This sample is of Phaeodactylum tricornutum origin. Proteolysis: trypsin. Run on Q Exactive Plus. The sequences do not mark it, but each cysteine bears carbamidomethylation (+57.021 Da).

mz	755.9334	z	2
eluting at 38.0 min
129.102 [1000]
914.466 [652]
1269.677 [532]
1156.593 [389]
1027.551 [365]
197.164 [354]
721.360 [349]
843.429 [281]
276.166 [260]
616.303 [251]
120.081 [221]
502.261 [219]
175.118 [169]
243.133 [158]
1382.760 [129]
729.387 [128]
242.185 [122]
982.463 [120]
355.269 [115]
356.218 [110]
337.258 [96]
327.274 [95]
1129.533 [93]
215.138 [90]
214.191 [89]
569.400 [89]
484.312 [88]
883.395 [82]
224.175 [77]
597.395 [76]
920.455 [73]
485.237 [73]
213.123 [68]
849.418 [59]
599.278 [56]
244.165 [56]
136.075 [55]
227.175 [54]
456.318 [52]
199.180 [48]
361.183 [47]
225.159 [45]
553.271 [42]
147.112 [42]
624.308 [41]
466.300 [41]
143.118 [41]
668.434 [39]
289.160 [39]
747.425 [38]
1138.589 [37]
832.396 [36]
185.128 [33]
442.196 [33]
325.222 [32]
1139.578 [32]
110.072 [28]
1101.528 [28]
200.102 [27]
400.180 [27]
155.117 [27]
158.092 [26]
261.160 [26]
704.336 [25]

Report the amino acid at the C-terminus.
Arginine, i.e. R.

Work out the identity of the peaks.
175.118: y1 +R | 276.166: y2 +T | 502.261: y4 +PE | 616.303: y5 +N | 729.387: y6 +I | 843.429: y7 +N | 914.466: y8 +A | 1027.551: y9 +I | 1156.593: y10 +E | 1269.677: y11 +I | 1382.760: y12 +I | 242.185: b2 +KI | 355.269: b3 +I | 484.312: b4 +E | 597.395: b5 +I | 668.434: b6 +A | 158.092: y1-NH3 | 485.237: y4-NH3 | 599.278: y5-NH3 | 1138.589: y10-H2O | 224.175: b2-H2O | 225.159: b2-NH3 | 337.258: b3-H2O | 466.300: b4-H2O | 214.191: a2 | 327.274: a3 | 456.318: a4 | 569.400: a5 | 185.128: IA internal | 199.180: II-CO internal | 215.138: IE-CO internal | 227.175: II internal | 243.133: IE internal | 356.218: IIE internal

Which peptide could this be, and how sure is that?
KIIEIANINPETR, probability 99%

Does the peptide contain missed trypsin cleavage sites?
Cleavage was missed after K1, for a total of 1.